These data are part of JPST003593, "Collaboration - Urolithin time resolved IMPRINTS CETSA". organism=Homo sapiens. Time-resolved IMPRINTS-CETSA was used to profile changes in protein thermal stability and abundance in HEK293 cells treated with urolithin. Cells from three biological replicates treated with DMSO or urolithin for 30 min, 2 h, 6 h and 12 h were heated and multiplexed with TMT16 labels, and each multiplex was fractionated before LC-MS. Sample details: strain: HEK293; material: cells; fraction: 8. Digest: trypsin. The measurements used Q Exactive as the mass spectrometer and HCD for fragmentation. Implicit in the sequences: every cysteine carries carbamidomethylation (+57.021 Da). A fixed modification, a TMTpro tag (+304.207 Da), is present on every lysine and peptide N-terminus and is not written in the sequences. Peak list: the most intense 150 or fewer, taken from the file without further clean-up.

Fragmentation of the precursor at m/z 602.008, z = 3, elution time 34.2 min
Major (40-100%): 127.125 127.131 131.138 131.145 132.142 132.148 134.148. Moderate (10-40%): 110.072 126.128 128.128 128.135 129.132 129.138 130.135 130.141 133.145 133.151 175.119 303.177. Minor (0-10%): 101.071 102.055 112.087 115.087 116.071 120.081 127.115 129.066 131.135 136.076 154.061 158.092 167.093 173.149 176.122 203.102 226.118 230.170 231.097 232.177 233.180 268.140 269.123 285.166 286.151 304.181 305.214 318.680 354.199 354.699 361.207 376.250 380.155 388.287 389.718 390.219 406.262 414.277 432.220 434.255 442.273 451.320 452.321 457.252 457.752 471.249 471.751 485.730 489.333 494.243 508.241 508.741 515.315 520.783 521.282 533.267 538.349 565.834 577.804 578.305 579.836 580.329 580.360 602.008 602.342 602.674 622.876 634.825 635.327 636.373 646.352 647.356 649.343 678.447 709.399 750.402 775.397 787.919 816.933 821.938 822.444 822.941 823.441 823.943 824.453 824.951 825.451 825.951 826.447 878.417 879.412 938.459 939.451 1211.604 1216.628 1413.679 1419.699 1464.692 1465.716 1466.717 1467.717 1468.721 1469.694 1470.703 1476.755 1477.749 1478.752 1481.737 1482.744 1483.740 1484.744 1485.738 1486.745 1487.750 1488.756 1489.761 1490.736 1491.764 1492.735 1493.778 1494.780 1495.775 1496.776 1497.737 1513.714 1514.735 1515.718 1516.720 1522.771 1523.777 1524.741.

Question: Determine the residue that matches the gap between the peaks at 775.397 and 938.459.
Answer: Delta = 163.062; match: tyrosine (Y) (residue mass 163.063).

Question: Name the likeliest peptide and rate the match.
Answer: EKYEITEQR
ID confidence: 0.99

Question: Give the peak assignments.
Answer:
  131.145 reporter
  127.125 reporter
  127.131 reporter
  132.142 reporter
  134.148 reporter
  131.138 reporter
  132.148 reporter
  126.128 reporter
  128.128 reporter
  133.145 reporter
  128.135 reporter
  133.151 reporter
  303.177 y2+
  129.132 reporter
  130.141 reporter
  130.135 reporter
  129.138 reporter
  175.119 y1+
  305.214 tag ion
  579.836 b4++
  646.352 y5+
  286.151 y2-NH3+
  136.076 imm Y
  602.008 precursor+++
  434.255 b1+
  158.092 y1-NH3+
  102.055 imm E
  938.459 y7+
  533.267 y4+
  602.342 precursor+++ 13C
  304.181 y2+ 13C
  515.315 b3++
  775.397 y6+
  112.087 imm R-NH3
  101.071 imm Q
  647.356 y5+ 13C
  406.262 a1+
  636.373 b5++
  602.674 precursor+++ 13C2
  432.220 y3+
  131.135 reporter
  285.166 y2-H2O+
  176.122 y1+ 13C

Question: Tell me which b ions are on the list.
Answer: b1, b3, b4 and b5.

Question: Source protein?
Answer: Large ribosomal subunit protein eL6 (RPL6, Q02878), residues 238 to 246.